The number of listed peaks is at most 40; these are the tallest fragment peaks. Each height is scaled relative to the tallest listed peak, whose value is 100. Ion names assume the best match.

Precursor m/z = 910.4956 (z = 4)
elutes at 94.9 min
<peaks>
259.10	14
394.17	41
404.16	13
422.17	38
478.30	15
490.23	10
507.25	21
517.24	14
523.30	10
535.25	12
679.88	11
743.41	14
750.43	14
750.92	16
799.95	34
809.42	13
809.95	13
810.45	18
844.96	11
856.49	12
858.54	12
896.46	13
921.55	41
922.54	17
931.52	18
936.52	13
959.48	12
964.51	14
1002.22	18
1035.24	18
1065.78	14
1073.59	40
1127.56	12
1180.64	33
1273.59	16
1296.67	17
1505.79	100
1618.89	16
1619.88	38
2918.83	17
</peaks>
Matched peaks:
- b4, 259.10
- a5, 394.17
- b5-H2O, 404.16
- b5, 422.17
- y4, 478.30
- a6, 507.25
- b6-H2O, 517.24
- b6, 535.25
- y14^2, 809.95
- y14^2 M+1, 810.45
- y8, 921.55
- y27^3, 1002.22
- y28^3, 1035.24
- y10, 1180.64
- y13, 1505.79
- y14, 1618.89
- y14 M+1, 1619.88
Best candidate: SGGGYIVVDPILRVGADNHVLPLDC(cam)VTLQTFLAK selected as M+1
Conf.: probable
Modifications: carbamidomethylation on C25; Elemental formula: C164H265N43O48S; Explained intensity: 56%; Source protein: Glycogen debranching enzyme (AGL, P35573); Precursor neutral mass: 3637.953 Da (M+1 peak); Order taken from the database: S1-G4, V8-V20, P22-D24, C25-V26, T27-T30, F31-K34

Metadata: organism=Homo sapiens. Experimental condition: strain: U2OS; treatment: untreated; time: 0 h; extract: His10-SUMO-2 conjugate purification (denaturing). Digestion protease: trypsin. The method of fragmentation was HCD.